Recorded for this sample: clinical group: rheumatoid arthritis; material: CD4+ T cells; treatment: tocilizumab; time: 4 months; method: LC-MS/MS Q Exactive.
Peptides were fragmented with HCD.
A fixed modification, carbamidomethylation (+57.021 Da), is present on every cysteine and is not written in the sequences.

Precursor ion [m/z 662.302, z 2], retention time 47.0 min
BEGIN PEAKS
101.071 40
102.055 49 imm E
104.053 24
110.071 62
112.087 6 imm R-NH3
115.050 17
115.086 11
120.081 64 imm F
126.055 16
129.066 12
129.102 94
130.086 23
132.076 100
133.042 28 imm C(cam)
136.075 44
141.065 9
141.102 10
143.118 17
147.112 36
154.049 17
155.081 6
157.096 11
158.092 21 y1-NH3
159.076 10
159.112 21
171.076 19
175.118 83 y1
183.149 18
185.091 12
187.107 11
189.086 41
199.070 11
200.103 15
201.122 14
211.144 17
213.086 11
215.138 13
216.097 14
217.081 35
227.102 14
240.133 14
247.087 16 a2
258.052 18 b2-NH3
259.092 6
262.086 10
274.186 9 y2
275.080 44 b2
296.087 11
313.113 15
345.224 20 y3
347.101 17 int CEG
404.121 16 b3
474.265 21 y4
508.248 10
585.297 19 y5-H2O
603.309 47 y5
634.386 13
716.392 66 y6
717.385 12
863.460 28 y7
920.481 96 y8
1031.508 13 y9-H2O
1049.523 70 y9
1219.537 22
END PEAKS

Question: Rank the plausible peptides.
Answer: NCEGFIEEAVR
Reliability: 0.99
Could also be: n/a

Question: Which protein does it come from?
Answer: Kelch-like protein 36 (KLHL36, Q8N4N3), residues 262 to 272.